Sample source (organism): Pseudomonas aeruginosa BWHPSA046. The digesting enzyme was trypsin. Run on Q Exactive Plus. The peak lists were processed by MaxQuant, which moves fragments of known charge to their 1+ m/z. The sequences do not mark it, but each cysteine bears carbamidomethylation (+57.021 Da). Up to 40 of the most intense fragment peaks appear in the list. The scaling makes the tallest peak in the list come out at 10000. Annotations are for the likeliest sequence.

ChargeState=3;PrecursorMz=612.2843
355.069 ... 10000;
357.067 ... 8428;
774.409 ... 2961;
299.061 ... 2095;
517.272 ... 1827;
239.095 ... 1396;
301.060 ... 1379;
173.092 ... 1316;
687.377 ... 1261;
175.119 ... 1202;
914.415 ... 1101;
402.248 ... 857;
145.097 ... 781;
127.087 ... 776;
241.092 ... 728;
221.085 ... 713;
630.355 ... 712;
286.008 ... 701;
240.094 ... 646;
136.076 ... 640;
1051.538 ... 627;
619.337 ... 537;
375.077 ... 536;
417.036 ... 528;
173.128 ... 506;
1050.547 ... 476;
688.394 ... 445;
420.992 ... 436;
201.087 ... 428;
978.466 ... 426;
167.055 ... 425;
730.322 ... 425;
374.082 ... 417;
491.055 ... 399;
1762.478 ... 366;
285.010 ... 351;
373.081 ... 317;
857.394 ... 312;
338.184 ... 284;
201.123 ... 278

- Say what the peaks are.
  y1 +R 175.119 | y3 +LN 402.248 | y4 +D 517.272 | y5 +I 630.355 | y6 +G 687.377 | y7 +S 774.409 | y9 +GM(ox) 978.466 | b2 +SL 201.123 | b3 +H 338.184 | a2 173.128

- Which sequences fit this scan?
  1. SLHEDFQGM(ox)SGIDLNR, 99%

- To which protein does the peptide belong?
  Aspartyl/glutamyl-tRNA(Asn/Gln) amidotransferase subunit B (gatB, Q9HVT7), residues 131 to 146.

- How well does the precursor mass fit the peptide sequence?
  The calculated value is m/z 612.2845, and the resulting error is -0.3 ppm.

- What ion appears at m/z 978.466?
  The signal at m/z 978.466 is annotated y9: the last 9 residues (GMSGIDLNR), charge 1+.

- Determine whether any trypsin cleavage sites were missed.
  The peptide contains none.